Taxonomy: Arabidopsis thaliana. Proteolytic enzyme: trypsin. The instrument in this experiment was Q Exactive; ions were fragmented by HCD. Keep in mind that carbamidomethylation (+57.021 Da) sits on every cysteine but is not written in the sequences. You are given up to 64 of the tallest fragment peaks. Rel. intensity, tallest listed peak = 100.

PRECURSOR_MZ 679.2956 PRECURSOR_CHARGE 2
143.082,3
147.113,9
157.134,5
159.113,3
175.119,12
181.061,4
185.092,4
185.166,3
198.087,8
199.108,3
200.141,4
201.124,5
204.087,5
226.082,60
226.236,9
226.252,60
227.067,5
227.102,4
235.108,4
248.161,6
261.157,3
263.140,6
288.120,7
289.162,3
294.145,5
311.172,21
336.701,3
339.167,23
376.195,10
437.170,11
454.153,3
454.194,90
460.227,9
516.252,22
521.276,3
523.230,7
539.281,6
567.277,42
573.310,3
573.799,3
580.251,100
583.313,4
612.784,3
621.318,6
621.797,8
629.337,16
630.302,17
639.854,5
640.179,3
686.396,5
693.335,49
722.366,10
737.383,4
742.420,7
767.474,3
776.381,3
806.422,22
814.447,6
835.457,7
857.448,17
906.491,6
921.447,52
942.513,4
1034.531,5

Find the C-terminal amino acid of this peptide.
It is arginine (R).

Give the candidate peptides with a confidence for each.
[+42.0106]-S[+79.9663]NIDLIGM[+15.9949]SNR
Match confidence: confident, 99%

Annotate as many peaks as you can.
175.119 = y1, 289.162 = y2, 376.195 = y3, 523.230 = y4, 580.251 = y5, 693.335 = y6, 806.422 = y7, 921.447 = y8, 1034.531 = y9, 516.252 = y5-CH4SO, 629.337 = y6-CH4SO, 742.420 = y7-CH4SO, 857.448 = y8-CH4SO, 226.082 = b2-H3PO4, 339.167 = b3-H3PO4, 454.194 = b4-H3PO4, 567.277 = b5-H3PO4, 737.383 = b7-H3PO4, 630.302 = precursor-H3PO4^2+